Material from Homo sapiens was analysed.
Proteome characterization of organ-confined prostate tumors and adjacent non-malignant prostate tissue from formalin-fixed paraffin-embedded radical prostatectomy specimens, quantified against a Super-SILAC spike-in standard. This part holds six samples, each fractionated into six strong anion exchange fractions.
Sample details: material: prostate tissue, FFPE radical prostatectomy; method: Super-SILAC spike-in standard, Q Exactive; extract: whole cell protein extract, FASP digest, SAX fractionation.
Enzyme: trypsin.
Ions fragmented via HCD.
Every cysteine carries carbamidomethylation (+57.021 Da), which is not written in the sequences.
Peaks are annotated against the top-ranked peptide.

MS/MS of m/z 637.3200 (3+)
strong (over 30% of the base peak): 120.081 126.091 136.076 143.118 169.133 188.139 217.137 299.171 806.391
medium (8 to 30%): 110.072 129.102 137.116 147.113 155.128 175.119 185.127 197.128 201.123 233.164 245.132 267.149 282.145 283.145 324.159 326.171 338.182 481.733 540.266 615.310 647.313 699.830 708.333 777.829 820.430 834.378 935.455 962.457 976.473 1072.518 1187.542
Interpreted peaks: 806.391 (y13++), 120.081 (immonium F), 299.171 (b2+), 169.133 (int. PV-CO), 143.118 (a1+), 110.072 (immonium H), 326.171 (int. PVE), 197.128 (int. PV), 175.119 (y1+), 708.333 (y11++), 935.455 (y7+), 282.145 (b2-NH3+), 1072.518 (y8+), 1187.542 (y9+), 820.430 (y6+), 540.266 (int. PVEVD)
Proposed peptide: [Acetyl]-KQPVEVDHDQLEQFR (prob. 0.95)
Modified residues: acetylation on the N-terminus; Theoretical neutral mass: 1908.9330 Da; Backbone bonds with an ion: 7 of 14; Organism: Homo sapiens